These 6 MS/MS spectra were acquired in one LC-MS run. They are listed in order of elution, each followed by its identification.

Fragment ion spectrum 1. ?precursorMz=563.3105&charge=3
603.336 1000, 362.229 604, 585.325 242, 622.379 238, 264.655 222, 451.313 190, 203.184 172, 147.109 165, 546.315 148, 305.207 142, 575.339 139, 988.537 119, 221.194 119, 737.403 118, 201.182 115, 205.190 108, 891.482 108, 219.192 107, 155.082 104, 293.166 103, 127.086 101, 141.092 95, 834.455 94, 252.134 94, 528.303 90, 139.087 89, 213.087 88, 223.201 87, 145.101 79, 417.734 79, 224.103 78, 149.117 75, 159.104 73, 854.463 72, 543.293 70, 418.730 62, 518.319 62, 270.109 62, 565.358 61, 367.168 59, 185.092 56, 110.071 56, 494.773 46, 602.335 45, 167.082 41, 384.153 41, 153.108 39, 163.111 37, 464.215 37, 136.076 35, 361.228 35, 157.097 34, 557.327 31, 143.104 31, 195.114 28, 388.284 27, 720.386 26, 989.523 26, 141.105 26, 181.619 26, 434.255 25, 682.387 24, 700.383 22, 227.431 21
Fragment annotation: 451.313 y1+ +K(+304.21), 565.358 y2+ +N, 622.379 y3+ +G, 737.403 y4+ +D, 834.455 y5+ +P, 417.734 y5++, 891.482 y6+ +G, 988.537 y7+ +P, 494.773 y7++, 543.293 y8++ +P, 362.229 b1+ +(+304.21)-G, 546.315 b3+ +PS, 603.336 b4+ +G, 700.383 b5+ +P, 854.463 b7+ +PG, 720.386 y4-NH3+, 528.303 b3-H2O+, 585.325 b4-H2O+, 682.387 b5-H2O+, 518.319 a3+, 575.339 a4+, 127.086 int(GP-CO), 155.082 int(GP), 157.097 int(PS-CO), 167.082 int(PS-H2O), 185.092 int(PS), 213.087 int(PD), 252.134 int(GPP)
Peptide candidates: {"(+304.21)-GPSGPPGPDGNK(+304.21)": "almost certain"}
Molecular formula: C59[13C]14H118N20[15N]2O23 | Precursor error: -3.2 ppm | Cleavages seen: 10 of 11

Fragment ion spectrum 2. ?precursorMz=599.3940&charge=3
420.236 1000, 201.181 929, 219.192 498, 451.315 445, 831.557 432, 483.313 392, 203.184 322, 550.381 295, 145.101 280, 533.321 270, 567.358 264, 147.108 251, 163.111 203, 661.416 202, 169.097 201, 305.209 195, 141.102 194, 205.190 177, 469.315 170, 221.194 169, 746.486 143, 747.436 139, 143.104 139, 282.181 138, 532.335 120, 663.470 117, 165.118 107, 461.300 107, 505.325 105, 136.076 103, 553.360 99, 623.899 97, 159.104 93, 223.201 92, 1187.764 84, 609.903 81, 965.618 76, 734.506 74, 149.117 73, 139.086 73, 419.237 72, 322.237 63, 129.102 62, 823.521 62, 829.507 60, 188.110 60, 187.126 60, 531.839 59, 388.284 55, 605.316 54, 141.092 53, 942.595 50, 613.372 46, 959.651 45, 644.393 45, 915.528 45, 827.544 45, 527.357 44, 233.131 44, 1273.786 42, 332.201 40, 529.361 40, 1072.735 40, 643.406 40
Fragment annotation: 451.315 y1+ +K(+304.21), 550.381 y2+ +V, 663.470 y3+ +I, 734.506 y4+ +A, 831.557 y5+ +P, 420.236 b1+ +(+304.21)-D, 533.321 b2+ +L, 965.618 b3+ +K(+304.21), 483.313 b3++, 531.839 b4++ +P, 567.358 b5++ +A, 623.899 b6++ +I, 505.325 a2+, 282.181 int(PAI), 305.209 intact tag
Peptide candidates: {"(+304.21)-DLK(+304.21)PAIVK(+304.21)": "almost certain"}
Molecular formula: C62[13C]21H146N19[15N]3O20 | Precursor error: -5.4 ppm | Cleavages seen: 7 of 7

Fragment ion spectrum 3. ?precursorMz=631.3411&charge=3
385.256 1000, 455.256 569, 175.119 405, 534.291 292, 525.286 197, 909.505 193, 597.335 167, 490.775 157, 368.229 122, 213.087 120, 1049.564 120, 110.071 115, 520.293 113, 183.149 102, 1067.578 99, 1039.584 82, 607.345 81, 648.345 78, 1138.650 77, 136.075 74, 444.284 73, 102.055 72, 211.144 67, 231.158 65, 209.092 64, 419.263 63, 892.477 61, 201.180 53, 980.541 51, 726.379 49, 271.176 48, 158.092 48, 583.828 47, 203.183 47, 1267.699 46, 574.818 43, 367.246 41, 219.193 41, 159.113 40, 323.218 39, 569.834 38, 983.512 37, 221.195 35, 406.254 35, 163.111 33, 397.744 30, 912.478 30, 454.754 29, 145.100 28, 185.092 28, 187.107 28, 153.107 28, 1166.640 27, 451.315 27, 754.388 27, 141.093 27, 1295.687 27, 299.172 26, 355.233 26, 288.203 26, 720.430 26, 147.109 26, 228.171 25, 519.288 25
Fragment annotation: 175.119 y1+ +R, 288.203 y2+ +L, 385.256 y3+ +P, 597.335 y5+ +PD, 299.172 y5++, 726.379 y6+ +E, 912.478 y8+ +SV, 983.512 y9+ +A, 231.158 b1++ +(+304.21)-R, 397.744 b4++ +YLG, 909.505 b5+ +D, 455.256 b5++, 980.541 b6+ +A, 490.775 b6++, 1067.578 b7+ +S, 534.291 b7++, 1166.640 b8+ +V, 583.828 b8++, 1295.687 b9+ +E, 648.345 b9++, 754.388 b11++ +PD, 158.092 y1-NH3+, 271.176 y2-NH3+, 367.246 y3-H2O+, 368.229 y3-NH3+, 607.345 b2-NH3+, 720.430 b3-NH3+, 892.477 b5-NH3+, 1049.564 b7-H2O+, 525.286 b7-H2O++, 574.818 b8-H2O++, 1039.584 a7+, 1138.650 a8+, 1267.699 a9+, 159.113 int(SV-CO), 183.149 int(PL-CO), 185.092 int(PD-CO), 187.107 int(SV), 211.144 int(PL), 213.087 int(PD), 102.055 Imm-E, 136.075 Imm-Y
Peptide candidates: {"(+304.21)-RYLGDASVEPDPLR": "almost certain"}
Molecular formula: C76[13C]7H134N23[15N]O26 | Precursor error: -4.8 ppm | Cleavages seen: 10 of 13

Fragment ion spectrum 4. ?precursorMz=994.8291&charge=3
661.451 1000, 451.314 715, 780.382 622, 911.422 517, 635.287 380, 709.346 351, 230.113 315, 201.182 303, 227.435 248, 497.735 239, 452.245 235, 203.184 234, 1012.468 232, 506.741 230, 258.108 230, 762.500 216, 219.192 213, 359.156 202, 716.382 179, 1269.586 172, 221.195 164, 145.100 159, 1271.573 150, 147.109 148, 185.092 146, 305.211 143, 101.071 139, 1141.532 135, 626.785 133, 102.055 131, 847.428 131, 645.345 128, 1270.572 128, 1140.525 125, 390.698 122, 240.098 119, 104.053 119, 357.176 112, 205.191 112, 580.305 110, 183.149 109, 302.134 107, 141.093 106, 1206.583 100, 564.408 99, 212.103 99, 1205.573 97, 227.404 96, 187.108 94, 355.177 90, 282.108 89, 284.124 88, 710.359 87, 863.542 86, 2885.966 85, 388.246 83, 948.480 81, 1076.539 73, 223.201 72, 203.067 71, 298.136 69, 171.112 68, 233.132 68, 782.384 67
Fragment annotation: 451.314 y1+ +K(+304.21), 661.451 y3+ +PI, 762.500 y4+ +T, 863.542 y5+ +T, 452.245 b1+ +(+304.21)-M(+15.99), 580.305 b2+ +Q, 709.346 b3+ +E, 780.382 b4+ +A, 911.422 b5+ +M, 1012.468 b6+ +T, 1140.525 b7+ +Q, 645.345 b3-CH4SO+, 716.382 b4-CH4SO+, 847.428 b5-CH4SO+, 1205.573 b8-CH4SO+, 284.124 int(VSD-H2O), 302.134 int(VSD), 357.176 int(QEV), 359.156 int(TQE), 101.071 Imm-Q, 102.055 Imm-E, 104.053 Imm-M, 305.211 intact tag, 1141.532 b7+ iso1, 1206.583 b8-CH4SO+ iso1
Peptide candidates: {"(+304.21)-M(+15.99)QEAMTQEVSDVFSDTTTPIK(+304.21)": "almost certain"}
Molecular formula: C113[13C]14H208N30[15N]2O45S2 | Precursor error: -5.6 ppm | Cleavages seen: 11 of 20

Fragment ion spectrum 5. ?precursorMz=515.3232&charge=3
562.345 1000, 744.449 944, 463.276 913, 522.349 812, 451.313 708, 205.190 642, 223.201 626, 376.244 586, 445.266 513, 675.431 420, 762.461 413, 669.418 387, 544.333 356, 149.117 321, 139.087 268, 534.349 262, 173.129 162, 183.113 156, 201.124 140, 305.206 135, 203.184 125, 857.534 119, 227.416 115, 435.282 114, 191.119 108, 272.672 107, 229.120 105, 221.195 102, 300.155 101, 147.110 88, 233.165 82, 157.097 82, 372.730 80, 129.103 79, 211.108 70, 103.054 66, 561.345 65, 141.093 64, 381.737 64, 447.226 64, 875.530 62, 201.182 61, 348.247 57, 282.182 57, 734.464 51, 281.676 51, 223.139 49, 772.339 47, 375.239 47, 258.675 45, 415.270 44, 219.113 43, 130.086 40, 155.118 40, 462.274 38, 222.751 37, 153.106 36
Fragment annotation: 451.313 y1+ +K(+304.21), 522.349 y2+ +A, 669.418 y3+ +F, 376.244 b1+ +(+304.21)-A, 463.276 b2+ +S, 562.345 b3+ +V, 675.431 b4+ +L, 762.461 b5+ +S, 875.530 b6+ +L, 445.266 b2-H2O+, 544.333 b3-H2O+, 744.449 b5-H2O+, 857.534 b6-H2O+, 348.247 a1+, 435.282 a2+, 534.349 a3+, 734.464 a5+, 183.113 int(LS-H2O), 201.124 int(LS), 219.113 int(FA)
Peptide candidates: {"(+304.21)-ASVLSLFAK(+304.21)": "almost certain"}
Molecular formula: C58[13C]14H122N16[15N]2O18 | Precursor error: -7.6 ppm | Cleavages seen: 8 of 8

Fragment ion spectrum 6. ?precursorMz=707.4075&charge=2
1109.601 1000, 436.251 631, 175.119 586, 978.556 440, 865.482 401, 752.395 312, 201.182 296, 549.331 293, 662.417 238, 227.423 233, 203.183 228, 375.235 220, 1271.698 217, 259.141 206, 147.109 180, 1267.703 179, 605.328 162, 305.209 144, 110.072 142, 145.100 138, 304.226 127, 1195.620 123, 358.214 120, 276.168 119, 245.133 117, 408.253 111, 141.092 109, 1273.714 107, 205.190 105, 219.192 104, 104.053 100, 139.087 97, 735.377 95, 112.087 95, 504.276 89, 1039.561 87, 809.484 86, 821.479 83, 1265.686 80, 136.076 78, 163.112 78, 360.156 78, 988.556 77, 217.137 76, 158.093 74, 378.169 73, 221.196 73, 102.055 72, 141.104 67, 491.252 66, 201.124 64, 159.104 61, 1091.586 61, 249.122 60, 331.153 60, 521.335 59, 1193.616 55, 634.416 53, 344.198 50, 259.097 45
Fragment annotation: 175.119 y1+ +R, 276.168 y2+ +T, 375.235 y3+ +V, 504.276 y4+ +E, 605.328 y5+ +T, 752.395 y6+ +F, 865.482 y7+ +L, 978.556 y8+ +L, 436.251 b1+ +(+304.21)-M, 549.331 b2+ +L, 662.417 b3+ +L, 809.484 b4+ +F, 1039.561 b6+ +TE, 158.093 y1-NH3+, 259.141 y2-NH3+, 358.214 y3-NH3+, 735.377 y6-NH3+, 408.253 a1+, 521.335 a2+, 634.416 a3+, 201.124 int(VT), 249.122 int(FT), 491.252 int(LFTE), 102.055 Imm-E, 104.053 Imm-M, 112.087 Imm-R-NH3
Peptide candidates: {"(+304.21)-MLLFTEVTR": "almost certain"}
Molecular formula: C57[13C]7H108N15[15N]O17S | Precursor error: +0.0 ppm | Cleavages seen: 8 of 8

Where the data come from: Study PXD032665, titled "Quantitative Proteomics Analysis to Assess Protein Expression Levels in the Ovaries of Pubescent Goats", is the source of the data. Material from Capra hircus was analysed. Conditions of this sample: strain: Anhui white goat; material: ovary; itraq mix: prepubertal and pubertal ovaries. The digest was prepared with trypsin. The peptides were measured on Q Exactive HF.